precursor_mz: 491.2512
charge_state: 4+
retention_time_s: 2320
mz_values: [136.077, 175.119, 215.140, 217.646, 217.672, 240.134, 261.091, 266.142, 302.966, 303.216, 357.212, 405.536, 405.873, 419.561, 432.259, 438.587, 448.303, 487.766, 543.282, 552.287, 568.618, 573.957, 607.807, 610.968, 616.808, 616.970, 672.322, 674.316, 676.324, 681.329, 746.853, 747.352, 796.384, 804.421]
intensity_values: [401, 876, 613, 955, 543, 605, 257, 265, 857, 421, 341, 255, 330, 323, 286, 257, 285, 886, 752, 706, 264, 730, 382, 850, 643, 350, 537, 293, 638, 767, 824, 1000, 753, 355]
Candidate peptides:
- LEKVMEEEGLKDEEKR (confident)
PTMs: none
Share of listed intensity explained: 61%
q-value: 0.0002
Protein match: Serine/threonine-protein kinase 38 (STK38, Q15208)
Protein positions: 48-63
Taxon: Homo sapiens
Order not fixed by the main ion series: G9-L10, D12-E13
Interpreted peaks:
ion	m/z
y12++ M+1	747.352
y8++	487.766
y1+	175.119
y12++	746.853
y11++	681.329
y13++	796.384
y14+++	573.957
y9++	552.287
y10++	616.808
y5+	676.324
a2+	215.140
y11-H2O++	672.322
y2+	303.216
y10-H2O++	607.807
y6+	804.421
y15+++	616.970
int EKV	357.212
y3+	432.259
int ME	261.091

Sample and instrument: The sample was prepared from Homo sapiens. Digested with trypsin. MS2 spectra: HCD, acquired on Q Exactive HF.